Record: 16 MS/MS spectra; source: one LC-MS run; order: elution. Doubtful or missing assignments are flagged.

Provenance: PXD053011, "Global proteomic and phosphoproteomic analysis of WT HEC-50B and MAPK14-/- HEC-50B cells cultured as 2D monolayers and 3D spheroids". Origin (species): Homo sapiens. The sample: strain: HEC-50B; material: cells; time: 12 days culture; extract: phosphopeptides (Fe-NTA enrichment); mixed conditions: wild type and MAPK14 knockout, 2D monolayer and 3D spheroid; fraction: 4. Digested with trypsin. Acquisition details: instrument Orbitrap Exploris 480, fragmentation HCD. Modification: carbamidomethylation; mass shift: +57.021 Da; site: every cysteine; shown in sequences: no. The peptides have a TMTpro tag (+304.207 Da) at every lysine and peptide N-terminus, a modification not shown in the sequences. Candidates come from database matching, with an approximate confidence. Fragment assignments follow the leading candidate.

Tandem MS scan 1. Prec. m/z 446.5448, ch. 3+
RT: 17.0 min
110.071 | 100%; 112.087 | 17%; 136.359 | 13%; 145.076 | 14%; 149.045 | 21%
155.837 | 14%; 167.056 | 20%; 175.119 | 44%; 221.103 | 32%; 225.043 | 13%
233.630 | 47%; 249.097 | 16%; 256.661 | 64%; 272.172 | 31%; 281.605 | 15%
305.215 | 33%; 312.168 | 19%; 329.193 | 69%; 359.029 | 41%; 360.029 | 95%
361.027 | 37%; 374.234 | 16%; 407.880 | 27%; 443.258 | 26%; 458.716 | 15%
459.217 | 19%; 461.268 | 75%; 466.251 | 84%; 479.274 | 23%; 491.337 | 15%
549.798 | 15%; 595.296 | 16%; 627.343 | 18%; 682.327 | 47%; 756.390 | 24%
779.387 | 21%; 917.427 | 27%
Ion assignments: 175.12 y1 +R | 272.17 y2 +P | 329.19 y3 +G | 466.25 y4 +H | 233.63 y4(2+) | 595.30 y5 +E | 682.33 y6 +S | 779.39 y7 +P | 312.17 y3-NH3 | 461.27 b2-H3PO4 | 110.07 imm(H) | 112.09 imm(R-NH3) | 305.22 tag ion
Leading candidate: SS[+79.9663]PSEHGPR (prob. 50%) / S[+79.9663]SPSEHGPR (prob. 45%)
Too few site-determining ions to place the modification firmly.
Neutral mass: 1336.613 Da

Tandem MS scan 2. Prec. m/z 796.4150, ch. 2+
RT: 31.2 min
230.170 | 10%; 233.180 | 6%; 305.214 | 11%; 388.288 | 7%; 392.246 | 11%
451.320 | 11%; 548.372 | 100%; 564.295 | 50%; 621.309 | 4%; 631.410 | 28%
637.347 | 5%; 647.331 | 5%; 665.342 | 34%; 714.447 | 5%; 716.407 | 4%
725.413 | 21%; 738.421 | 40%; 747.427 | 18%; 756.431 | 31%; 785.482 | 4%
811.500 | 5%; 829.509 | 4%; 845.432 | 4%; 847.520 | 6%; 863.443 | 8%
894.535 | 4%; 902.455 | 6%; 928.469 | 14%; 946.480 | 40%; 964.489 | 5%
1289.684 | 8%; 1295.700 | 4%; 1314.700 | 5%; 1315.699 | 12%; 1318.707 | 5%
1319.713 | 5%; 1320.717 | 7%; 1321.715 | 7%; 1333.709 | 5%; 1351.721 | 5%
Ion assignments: 451.32 y1 +K | 548.37 y2 +P | 392.25 b1 +S | 564.30 b3 +GD | 665.34 b4 +T | 863.44 b6 +PT | 631.41 y3-H3PO4 | 829.51 y5-H3PO4 | 647.33 b4-H2O | 845.43 b6-H2O | 946.48 b7-H3PO4 | 637.35 a4 | 747.43 precursor-H3PO4(2+) | 305.21 tag ion
Leading candidate: SGDTPTT[+79.9663]PK (prob. 98%)
Molecular formula: C53[13C]14H113N12[15N]4O25P | Mass error: +0.2 ppm | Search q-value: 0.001 | Neutral mass: 1590.815 Da

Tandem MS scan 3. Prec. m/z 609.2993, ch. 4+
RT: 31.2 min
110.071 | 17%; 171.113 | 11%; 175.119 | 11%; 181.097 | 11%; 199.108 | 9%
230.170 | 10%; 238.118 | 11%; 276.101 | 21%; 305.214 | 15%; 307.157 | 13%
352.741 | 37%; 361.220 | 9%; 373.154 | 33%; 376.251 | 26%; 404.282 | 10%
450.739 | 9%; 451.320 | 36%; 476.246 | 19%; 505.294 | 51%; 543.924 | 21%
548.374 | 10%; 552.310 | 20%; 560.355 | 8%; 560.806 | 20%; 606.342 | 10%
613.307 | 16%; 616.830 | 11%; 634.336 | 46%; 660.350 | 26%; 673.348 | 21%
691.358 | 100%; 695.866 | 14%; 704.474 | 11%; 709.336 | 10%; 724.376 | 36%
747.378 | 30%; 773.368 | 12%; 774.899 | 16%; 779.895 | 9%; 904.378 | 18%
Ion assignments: 451.32 y1 +K | 704.47 y3 +PR | 352.74 y3(2+) | 709.34 y9(2+) | 773.37 y11(2+) +GA | 376.25 b1 +A | 505.29 b2 +E | 634.34 b3 +E | 691.36 b4 +G | 552.31 y7-H3PO4(2+) | 616.83 y8-H3PO4(2+) | 660.35 y9-H3PO4(2+) | 695.87 y10-H3PO4(2+) | 724.38 y11-H3PO4(2+) | 774.90 y12-H3PO4(2+) | 673.35 b4-H2O | 606.34 a3 | 171.11 internal PT-CO | 181.10 internal PT-H2O | 199.11 internal PT | 305.21 tag ion
Leading candidate: AEEGPTGASESQDS[+79.9663]PRK (prob. 90%) / AEEGPTGASES[+79.9663]QDSPRK (prob. 10%)
Too few site-determining ions to place the modification firmly.
Molecular formula: C85[13C]14H163N24[15N]4O40P | Mass error: +0.4 ppm | Neutral mass: 2433.168 Da

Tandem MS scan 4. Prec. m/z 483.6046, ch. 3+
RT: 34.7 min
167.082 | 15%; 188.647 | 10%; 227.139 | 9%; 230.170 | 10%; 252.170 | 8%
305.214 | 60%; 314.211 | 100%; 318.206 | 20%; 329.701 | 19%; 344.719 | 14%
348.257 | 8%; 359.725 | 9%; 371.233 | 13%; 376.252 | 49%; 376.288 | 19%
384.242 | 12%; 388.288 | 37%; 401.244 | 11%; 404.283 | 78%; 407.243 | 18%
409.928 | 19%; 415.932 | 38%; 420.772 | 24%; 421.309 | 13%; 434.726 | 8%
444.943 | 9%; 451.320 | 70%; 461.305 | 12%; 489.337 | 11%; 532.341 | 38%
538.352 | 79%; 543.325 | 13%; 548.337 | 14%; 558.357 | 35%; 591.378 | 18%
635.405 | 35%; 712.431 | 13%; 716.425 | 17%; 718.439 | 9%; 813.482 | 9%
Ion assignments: 451.32 y1 +K | 538.35 y2 +S | 635.41 y3 +P | 318.21 y3(2+) | 404.28 b1 +V | 532.34 b2 +Q | 718.44 y4-H3PO4 | 359.73 y4-H3PO4(2+) | 716.43 b4-H3PO4 | 813.48 b5-H3PO4 | 376.29 a1 | 305.21 tag ion
Leading candidate: VQTT[+79.9663]PSK (prob. 70%) / VGSS[+79.9663]VPSK (prob. 25%)
Another sequence also explains some of the peaks.
Neutral mass: 1447.792 Da

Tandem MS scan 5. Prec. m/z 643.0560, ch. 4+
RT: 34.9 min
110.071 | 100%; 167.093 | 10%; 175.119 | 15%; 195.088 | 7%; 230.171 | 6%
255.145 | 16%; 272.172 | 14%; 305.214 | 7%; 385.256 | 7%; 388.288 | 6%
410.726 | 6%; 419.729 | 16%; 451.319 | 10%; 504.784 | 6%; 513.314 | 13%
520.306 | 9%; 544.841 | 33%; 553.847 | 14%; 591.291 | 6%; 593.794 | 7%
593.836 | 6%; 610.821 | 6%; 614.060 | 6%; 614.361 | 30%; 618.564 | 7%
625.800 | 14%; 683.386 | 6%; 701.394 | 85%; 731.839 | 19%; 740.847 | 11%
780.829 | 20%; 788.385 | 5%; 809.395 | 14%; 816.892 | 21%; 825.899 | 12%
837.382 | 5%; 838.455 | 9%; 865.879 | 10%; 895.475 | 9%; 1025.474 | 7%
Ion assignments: 175.12 y1 +R | 272.17 y2 +P | 385.26 y3 +I | 513.31 y4 +Q | 614.36 y5 +T | 701.39 y6 +S | 838.46 y7 +H | 419.73 y7(2+) | 895.48 y8 +G | 504.78 y9(2+) +L | 610.82 y11(2+) +PD | 520.31 b2 +TN | 809.40 b5 +SSD | 1025.47 b7 +SE | 591.29 b8(2+) +R | 780.83 b11(2+) +S[+79.9663]PD | 865.88 b13(2+) +LG | 255.15 y2-NH3 | 683.39 y6-H2O | 410.73 y7-H2O(2+) | 625.80 b9-H3PO4(2+) | 731.84 b11-H3PO4(2+) | 788.39 b12-H3PO4(2+) | 816.89 b13-H3PO4(2+) | 167.09 internal GH-CO | 195.09 internal GH | 110.07 imm(H) | 305.21 tag ion
Leading candidate: TNSSDSERS[+79.9663]PDLGHSTQIPR isolated at M+1 (prob. 98%)
Molecular formula: C95[13C]7H168N31[15N]2O42P | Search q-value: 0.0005 | Neutral mass: 2568.195 Da (M+1 peak)

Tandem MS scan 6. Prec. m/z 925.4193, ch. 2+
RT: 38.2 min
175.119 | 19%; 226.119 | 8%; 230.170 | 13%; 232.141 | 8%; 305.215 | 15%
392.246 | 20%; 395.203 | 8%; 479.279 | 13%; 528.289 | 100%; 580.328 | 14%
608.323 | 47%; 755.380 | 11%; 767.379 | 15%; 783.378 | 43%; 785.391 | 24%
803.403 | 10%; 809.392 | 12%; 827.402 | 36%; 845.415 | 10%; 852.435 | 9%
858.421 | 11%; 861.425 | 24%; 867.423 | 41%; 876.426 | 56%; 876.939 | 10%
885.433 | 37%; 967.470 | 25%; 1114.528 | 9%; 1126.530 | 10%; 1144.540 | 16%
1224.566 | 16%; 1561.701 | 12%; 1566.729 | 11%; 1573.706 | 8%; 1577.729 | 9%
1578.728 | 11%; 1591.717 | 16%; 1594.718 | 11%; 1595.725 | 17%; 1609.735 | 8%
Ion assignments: 175.12 y1 +R | 232.14 y2 +G | 528.29 y5 +PQA | 392.25 b1 +S | 479.28 b2 +S | 608.32 b3 +E | 967.47 b6 +PFD | 785.39 y8-H3PO4 | 1144.54 y11-H3PO4 | 1224.57 b9-H3PO4 | 1577.73 b13-H3PO4 | 580.33 a3 | 876.43 precursor-H3PO4(2+) | 226.12 internal PQ | 305.22 tag ion | 1578.73 b13-H3PO4 iso1
Leading candidate: SSEPFDTSS[+79.9663]PQAGR (prob. 75%) / SSEPFDTS[+79.9663]SPQAGR (prob. 15%) / SSEPFDT[+79.9663]SSPQAGR (prob. 10%)
Too few site-determining ions to place the modification firmly.
Neutral mass: 1848.824 Da

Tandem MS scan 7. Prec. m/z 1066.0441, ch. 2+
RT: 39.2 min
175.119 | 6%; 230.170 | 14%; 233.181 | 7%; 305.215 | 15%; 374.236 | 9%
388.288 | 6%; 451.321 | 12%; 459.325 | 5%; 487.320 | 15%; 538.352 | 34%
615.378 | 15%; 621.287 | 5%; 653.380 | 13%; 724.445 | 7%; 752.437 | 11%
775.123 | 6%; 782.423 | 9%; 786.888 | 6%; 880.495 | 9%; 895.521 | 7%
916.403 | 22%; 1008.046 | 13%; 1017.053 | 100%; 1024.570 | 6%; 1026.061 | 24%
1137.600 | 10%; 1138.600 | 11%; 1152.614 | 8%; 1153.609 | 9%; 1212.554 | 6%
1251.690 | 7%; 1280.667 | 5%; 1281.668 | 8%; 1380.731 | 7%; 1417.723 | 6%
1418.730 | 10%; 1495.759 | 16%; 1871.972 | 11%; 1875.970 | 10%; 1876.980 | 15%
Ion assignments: 451.32 y1 +K | 538.35 y2 +S | 653.38 y3 +D | 782.42 y4 +E | 1152.61 y7 +EQL | 1280.67 y8 +Q | 1417.72 y9 +H | 487.32 b2-H3PO4 | 615.38 b3-H3PO4 | 752.44 b4-H3PO4 | 880.50 b5-H3PO4 | 1137.60 b7-H3PO4 | 305.22 tag ion | 1138.60 b7-H3PO4 iso1 | 1153.61 y7 iso1 | 1281.67 y8 iso1 | 1418.73 y9 iso1
Leading candidate: S[+79.9663]LQHQEQLEDSK isolated at M+1 (prob. 99%)
Molecular formula: C75[13C]14H147N20[15N]4O33P | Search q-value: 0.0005 | Neutral mass: 2130.074 Da (M+1 peak)

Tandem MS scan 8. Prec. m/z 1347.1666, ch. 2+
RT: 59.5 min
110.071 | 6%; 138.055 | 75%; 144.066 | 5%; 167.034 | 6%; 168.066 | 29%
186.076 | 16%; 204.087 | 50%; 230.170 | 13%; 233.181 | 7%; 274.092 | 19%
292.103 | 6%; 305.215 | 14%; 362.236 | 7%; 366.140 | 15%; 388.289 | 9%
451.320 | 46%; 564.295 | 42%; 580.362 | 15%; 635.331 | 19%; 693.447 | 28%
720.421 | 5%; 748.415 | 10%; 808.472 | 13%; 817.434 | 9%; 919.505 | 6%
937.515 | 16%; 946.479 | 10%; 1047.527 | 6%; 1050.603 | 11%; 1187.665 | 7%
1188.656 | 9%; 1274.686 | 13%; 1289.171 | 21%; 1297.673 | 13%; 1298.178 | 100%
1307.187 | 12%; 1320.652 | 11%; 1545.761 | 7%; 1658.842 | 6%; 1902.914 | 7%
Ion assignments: 451.32 y1 +K | 580.36 y2 +E | 693.45 y3 +L | 808.47 y4 +D | 937.52 y5 +E | 1050.60 y6 +I | 1187.67 y7 +H | 1274.69 y8 +S | 362.24 b1 +G | 564.30 b3 +SD | 635.33 b4 +A | 748.42 b5 +L | 919.51 y5-H2O | 817.43 b6-H3PO4 | 946.48 b7-H3PO4 | 1047.53 b8-H3PO4 | 1320.65 b11-H3PO4 | 720.42 a5 | 1297.67 precursor-H3PO4(2+) | 110.07 imm(H) | 305.22 tag ion | 1298.18 precursor-H3PO4(2+) iso1
Leading candidate: GSDALS[+79.9663]ETSSVSHIEDLEK isolated at M+1 (prob. 60%) / GSDALSET[+79.9663]SSVSHIEDLEK isolated at M+1 (prob. 15%) / GSDALSETS[+79.9663]SVSHIEDLEK isolated at M+1 (prob. 15%) / GSDALSETSS[+79.9663]VSHIEDLEK isolated at M+1 (prob. 10%)
Too few site-determining ions to place the modification firmly.
Neutral mass: 2692.319 Da (M+1 peak)

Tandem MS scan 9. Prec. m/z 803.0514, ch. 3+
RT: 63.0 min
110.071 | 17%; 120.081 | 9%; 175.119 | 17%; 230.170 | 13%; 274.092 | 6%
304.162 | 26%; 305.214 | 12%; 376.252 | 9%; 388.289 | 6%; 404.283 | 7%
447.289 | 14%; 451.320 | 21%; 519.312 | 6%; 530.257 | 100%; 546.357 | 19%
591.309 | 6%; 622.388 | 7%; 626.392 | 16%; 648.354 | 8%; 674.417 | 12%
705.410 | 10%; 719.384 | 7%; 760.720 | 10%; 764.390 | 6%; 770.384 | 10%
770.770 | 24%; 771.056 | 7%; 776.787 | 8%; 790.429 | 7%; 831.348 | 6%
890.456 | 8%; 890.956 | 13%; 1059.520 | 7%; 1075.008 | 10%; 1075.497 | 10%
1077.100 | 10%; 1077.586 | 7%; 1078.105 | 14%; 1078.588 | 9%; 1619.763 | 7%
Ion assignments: 175.12 y1 +R | 304.16 y2 +E | 376.25 b1 +A | 447.29 b2 +A | 546.36 b3 +V | 674.42 b4 +Q | 120.08 imm(F) | 305.21 tag ion
Leading candidate: AAVQCSFCKS[+79.9663]Q[+0.9840]FER (prob. 40%) / AAVQCSFCKS[+79.9663]QFER isolated at M+1 (prob. 10%) / AAVQCS[+79.9663]FCKSQFER isolated at M+1 (prob. 10%)
Neutral mass: 2406.132 Da

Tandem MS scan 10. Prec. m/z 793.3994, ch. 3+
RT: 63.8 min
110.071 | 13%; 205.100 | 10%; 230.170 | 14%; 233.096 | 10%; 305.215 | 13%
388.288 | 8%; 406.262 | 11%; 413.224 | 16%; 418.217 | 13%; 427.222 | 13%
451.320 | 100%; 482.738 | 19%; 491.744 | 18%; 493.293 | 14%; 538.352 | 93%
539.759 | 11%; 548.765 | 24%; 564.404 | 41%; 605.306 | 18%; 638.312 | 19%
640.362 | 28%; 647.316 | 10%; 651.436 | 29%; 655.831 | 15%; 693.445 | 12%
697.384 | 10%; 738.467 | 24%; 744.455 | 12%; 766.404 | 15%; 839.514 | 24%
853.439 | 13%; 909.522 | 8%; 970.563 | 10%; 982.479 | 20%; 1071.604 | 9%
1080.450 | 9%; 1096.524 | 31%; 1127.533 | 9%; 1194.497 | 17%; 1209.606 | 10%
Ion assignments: 451.32 y1 +K | 538.35 y2 +S | 651.44 y3 +L | 738.47 y4 +S | 839.51 y5 +T | 970.56 y6 +M | 1071.60 y7 +T | 406.26 b1 +T | 493.29 b2 +S | 640.36 b3 +F | 697.38 b4 +G | 1080.45 b7 +S[+79.9663]SE | 1194.50 b8 +N | 766.40 b5-H3PO4 | 853.44 b6-H3PO4 | 982.48 b7-H3PO4 | 1096.52 b8-H3PO4 | 1209.61 b9-H3PO4 | 205.10 internal TM-CO | 233.10 internal TM | 305.22 tag ion
Leading candidate: TSFGS[+79.9663]SENITMTSLSK (prob. 70%) / TSFGSS[+79.9663]ENITMTSLSK (prob. 25%)
Too few site-determining ions to place the modification firmly.
Neutral mass: 2377.176 Da

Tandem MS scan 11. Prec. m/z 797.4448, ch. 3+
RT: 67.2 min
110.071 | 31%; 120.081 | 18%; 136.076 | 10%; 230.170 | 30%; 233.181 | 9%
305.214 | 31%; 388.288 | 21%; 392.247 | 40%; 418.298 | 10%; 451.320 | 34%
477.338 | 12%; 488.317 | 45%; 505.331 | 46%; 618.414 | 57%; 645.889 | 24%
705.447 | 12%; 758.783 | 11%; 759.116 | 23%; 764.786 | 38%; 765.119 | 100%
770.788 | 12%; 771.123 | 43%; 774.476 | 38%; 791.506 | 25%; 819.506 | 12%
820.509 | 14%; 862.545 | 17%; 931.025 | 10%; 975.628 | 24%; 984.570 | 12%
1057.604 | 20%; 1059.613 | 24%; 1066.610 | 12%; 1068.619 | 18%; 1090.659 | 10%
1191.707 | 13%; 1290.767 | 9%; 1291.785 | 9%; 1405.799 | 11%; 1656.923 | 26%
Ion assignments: 451.32 y1 +K | 791.51 y4 +PSR | 862.55 y5 +A | 975.63 y6 +I | 488.32 y6(2+) | 1090.66 y7 +D | 1191.71 y8 +T | 1290.77 y9 +V | 645.89 y9(2+) | 1405.80 y10 +D | 392.25 b1 +S | 505.33 b2 +I | 618.41 b3 +I | 705.45 b4 +S | 477.34 a2 | 764.79 precursor-H3PO4(3+) | 305.21 tag ion | 765.12 precursor-H3PO4(3+) iso1
Leading candidate: SIISS[+79.9663]LDVTDIAPSRK (prob. 98%)
Molecular formula: C89[13C]14H179N22[15N]4O35P | Mass error: +0.5 ppm | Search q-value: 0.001 | Neutral mass: 2389.313 Da

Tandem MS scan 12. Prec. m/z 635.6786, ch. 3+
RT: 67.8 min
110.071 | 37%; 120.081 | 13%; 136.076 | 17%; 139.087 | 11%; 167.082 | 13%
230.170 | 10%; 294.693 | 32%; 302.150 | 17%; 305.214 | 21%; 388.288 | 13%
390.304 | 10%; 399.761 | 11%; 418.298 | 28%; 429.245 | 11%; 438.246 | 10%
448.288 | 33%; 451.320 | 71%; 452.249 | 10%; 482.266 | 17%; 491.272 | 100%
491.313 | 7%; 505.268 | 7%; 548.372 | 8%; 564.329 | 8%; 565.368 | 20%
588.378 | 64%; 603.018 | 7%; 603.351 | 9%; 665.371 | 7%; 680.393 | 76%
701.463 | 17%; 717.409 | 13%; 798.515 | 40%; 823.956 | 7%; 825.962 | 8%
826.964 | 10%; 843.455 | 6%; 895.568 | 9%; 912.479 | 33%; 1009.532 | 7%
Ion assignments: 451.32 y1 +K | 588.38 y2 +H | 294.69 y2(2+) | 701.46 y3 +L | 798.52 y4 +P | 399.76 y4(2+) | 895.57 y5 +P | 448.29 y5(2+) | 418.30 b1 +L | 565.37 b2 +F | 680.39 b3 +D | 843.46 b4 +Y | 564.33 y7-H3PO4(2+) | 912.48 b5-H3PO4 | 1009.53 b6-H3PO4 | 390.30 a1 | 603.02 precursor-H3PO4(3+) | 110.07 imm(H) | 120.08 imm(F) | 136.08 imm(Y) | 305.21 tag ion | 603.35 precursor-H3PO4(3+) iso1
Leading candidate: LFDYS[+79.9663]PPLHK (prob. 99%)
Molecular formula: C75[13C]14H136N15[15N]4O24P | Mass error: +2.4 ppm | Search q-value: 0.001 | Neutral mass: 1904.014 Da

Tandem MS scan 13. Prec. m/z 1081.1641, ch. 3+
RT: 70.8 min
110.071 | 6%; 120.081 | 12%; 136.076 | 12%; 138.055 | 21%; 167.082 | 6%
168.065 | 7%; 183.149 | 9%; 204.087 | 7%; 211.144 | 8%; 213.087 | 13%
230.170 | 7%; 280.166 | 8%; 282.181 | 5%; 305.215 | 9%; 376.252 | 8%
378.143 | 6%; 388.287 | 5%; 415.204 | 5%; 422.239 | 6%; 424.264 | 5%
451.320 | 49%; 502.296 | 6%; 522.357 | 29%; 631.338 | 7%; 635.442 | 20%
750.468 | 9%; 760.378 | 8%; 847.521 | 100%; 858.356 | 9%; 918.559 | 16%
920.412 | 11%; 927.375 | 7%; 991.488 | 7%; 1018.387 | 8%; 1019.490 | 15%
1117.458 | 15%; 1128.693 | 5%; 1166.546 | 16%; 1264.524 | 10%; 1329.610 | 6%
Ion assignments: 451.32 y1 +K | 522.36 y2 +A | 635.44 y3 +L | 750.47 y4 +D | 847.52 y5 +P | 424.26 y5(2+) | 918.56 y6 +A | 1128.69 y8 +PL | 376.25 b1 +A | 858.36 b5 | 1018.39 b6 +C | 1117.46 b7 +V | 1264.52 b8 +F | 502.30 b3-H3PO4 | 631.34 b4-H3PO4 | 760.38 b5-H3PO4 | 920.41 b6-H3PO4 | 1166.55 b8-H3PO4 | 1329.61 b9-H3PO4 | 183.15 internal PL-CO | 211.14 internal PL | 213.09 internal PD | 282.18 internal PLA | 378.14 internal S[+79.9663]PL | 120.08 imm(F) | 136.08 imm(Y) | 305.22 tag ion
Leading candidate: AGS[+79.9663]EECVFYTDETAS[+79.9663]PLAPDLAK isolated at M+2 (prob. 80%) / AGS[+79.9663]EECVFYTDET[+79.9663]ASPLAPDLAK isolated at M+2 (prob. 10%) / AGS[+79.9663]EECVFYT[+79.9663]DETASPLAPDLAK isolated at M+2 (prob. 5%)
Too few site-determining ions to place the modification firmly.
Neutral mass: 3240.470 Da (M+2 peak)

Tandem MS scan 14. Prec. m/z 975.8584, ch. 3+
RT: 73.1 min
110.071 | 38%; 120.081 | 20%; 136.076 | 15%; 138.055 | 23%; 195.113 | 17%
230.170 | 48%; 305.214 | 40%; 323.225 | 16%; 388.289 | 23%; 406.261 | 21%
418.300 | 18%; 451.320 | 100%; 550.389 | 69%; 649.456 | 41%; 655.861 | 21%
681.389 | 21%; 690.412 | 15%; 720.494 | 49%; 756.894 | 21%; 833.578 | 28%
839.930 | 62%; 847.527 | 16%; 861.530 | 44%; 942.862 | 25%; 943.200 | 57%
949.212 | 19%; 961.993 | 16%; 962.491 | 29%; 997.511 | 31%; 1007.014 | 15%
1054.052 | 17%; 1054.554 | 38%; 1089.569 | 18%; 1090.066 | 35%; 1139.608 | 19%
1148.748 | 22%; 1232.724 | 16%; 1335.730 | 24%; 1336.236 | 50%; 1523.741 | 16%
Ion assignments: 451.32 y1 +K | 550.39 y2 +V | 649.46 y3 +V | 720.49 y4 +A | 833.58 y5 +L | 406.26 b1 +T | 681.39 b4 +FGA | 756.89 b12(2+) | 839.93 b14-H3PO4(2+) | 961.99 b16-H3PO4(2+) | 997.51 b17-H3PO4(2+) | 1054.05 b18-H3PO4(2+) | 1089.57 b19-H3PO4(2+) | 942.86 precursor-H3PO4(3+) | 120.08 imm(F) | 136.08 imm(Y) | 305.21 tag ion | 943.20 precursor-H3PO4(3+) iso1 | 962.49 b16-H3PO4(2+) iso1 | 1054.55 b18-H3PO4(2+) iso1 | 1090.07 b19-H3PO4(2+) iso1
Leading candidate: TFGAPRPYSSSGPS[+79.9663]PFALAVVK isolated at M+1 (prob. 85%)
Molecular formula: C120[13C]14H209N28[15N]4O38P | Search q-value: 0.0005 | Neutral mass: 2924.553 Da (M+1 peak)

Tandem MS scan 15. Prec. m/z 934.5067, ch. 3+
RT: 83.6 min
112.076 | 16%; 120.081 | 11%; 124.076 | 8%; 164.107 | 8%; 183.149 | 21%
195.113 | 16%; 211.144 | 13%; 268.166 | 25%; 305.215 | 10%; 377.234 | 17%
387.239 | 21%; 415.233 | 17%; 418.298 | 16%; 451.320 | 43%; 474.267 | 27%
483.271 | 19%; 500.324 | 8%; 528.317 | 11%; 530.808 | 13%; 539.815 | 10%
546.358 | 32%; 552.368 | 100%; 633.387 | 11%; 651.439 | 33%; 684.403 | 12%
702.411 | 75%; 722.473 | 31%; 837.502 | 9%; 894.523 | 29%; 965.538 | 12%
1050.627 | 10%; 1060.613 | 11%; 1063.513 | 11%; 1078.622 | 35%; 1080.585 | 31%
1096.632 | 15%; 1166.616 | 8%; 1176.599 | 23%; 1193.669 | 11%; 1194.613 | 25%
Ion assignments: 451.32 y1 +K | 552.37 y2 +T | 651.44 y3 +V | 722.47 y4 +A | 837.50 y5 +D | 894.52 y6 +G | 1080.59 y8 +GE | 1193.67 y9 +L | 418.30 b1 +L | 546.36 b2 +Q | 633.39 b3 +S | 1194.61 b8 | 702.41 b4-H3PO4 | 1063.51 b7-H2O | 1096.63 b8-H3PO4 | 1176.60 b8-H2O | 1166.62 a8 | 183.15 internal LP-CO | 195.11 internal PP | 211.14 internal LP | 268.17 internal PLG | 415.23 internal PLGF | 528.32 internal PLGFL | 120.08 imm(F) | 305.22 tag ion
Leading candidate: LQSS[+79.9663]PPSLPLGFLGEGDAVTK (prob. 98%)
Molecular formula: C111[13C]14H204N25[15N]4O40P | Mass error: +2.6 ppm | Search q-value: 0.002 | Neutral mass: 2800.498 Da

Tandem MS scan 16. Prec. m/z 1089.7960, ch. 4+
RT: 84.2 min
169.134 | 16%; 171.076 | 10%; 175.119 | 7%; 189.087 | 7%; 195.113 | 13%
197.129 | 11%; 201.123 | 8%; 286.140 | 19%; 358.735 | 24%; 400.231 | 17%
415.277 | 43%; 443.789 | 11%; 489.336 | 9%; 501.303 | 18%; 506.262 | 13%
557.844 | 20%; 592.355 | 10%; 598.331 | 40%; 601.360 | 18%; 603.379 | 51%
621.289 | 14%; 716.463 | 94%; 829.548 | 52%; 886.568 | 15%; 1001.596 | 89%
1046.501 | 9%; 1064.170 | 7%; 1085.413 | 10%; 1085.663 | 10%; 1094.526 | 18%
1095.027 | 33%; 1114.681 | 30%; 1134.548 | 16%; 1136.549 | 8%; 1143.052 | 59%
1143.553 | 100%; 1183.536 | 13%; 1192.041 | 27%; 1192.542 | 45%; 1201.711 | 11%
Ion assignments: 175.12 y1 +R | 400.23 y3 +PQ | 598.33 y5 +PT | 1192.04 y21(2+) | 489.34 b2 +AL | 603.38 b3 +N | 716.46 b4 +I | 829.55 b5 +I | 886.57 b6 +G | 1001.60 b7 +D | 1114.68 b8 +I | 1201.71 b9 +S | 1136.55 y11-H3PO4 | 1094.53 y20-H3PO4(2+) | 1143.05 y21-H3PO4(2+) | 1183.54 y21-NH3(2+) | 169.13 internal PV-CO | 171.08 internal ST-H2O | 189.09 internal ST | 195.11 internal PP | 197.13 internal PV | 201.12 internal IS | 286.14 internal IGD | 506.26 internal PPPVD | 621.29 internal PPPVDD | 1095.03 y20-H3PO4(2+) iso1 | 1143.55 y21-H3PO4(2+) iso1 | 1192.54 y21(2+) iso1
Leading candidate: ALNIIGDISTSTVSTPVPPPVDDTWLQSASSHS[+79.9663]PTPQR (prob. 55%) / ALNIIGDISTSTVSTPVPPPVDDTWLQSASS[+79.9663]HSPTPQR (prob. 15%) / ALNIIGDISTSTVSTPVPPPVDDTWLQSAS[+79.9663]SHSPTPQR (prob. 10%) / ALNIIGDISTSTVSTPVPPPVDDTWLQS[+79.9663]ASSHSPTPQR (prob. 5%)
Too few site-determining ions to place the modification firmly.
Neutral mass: 4355.155 Da